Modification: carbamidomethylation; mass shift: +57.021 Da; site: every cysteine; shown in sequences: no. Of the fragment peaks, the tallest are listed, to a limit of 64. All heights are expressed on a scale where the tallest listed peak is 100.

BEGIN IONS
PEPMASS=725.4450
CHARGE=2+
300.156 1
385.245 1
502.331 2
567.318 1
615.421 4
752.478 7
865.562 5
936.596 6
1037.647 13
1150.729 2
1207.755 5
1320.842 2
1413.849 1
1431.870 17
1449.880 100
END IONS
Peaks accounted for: 502.33 (y3); 615.42 (y4); 752.48 (y5); 865.56 (y6); 936.60 (y7); 1037.65 (y8); 1150.73 (y9); 1207.76 (y10); 1320.84 (y11); 300.16 (b3); 567.32 (b6-H2O); 1449.88 (precursor); 385.25 (internal LGIT)
Best hit: ELGITALHIK[+86.0368]LR (prob. 85%)
Molecular formula: C66H116N18O18
Bond coverage: 9 of 11
Taxon: Mus musculus
Measured neutral mass: 1448.875 Da
Stretches of unproven order: K10-R12

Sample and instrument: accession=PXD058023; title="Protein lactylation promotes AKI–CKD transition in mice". Sample source (organism): Mus musculus. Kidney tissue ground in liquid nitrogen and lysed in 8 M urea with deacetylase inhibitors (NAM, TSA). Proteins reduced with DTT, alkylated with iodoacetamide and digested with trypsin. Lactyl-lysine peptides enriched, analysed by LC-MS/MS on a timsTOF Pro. Sample details: material: kidney. The digesting enzyme was trypsin. Data were collected on timsTOF Pro. These are deconvoluted peaks, so an ion of higher charge, the precursor included, can appear at its 1+ m/z.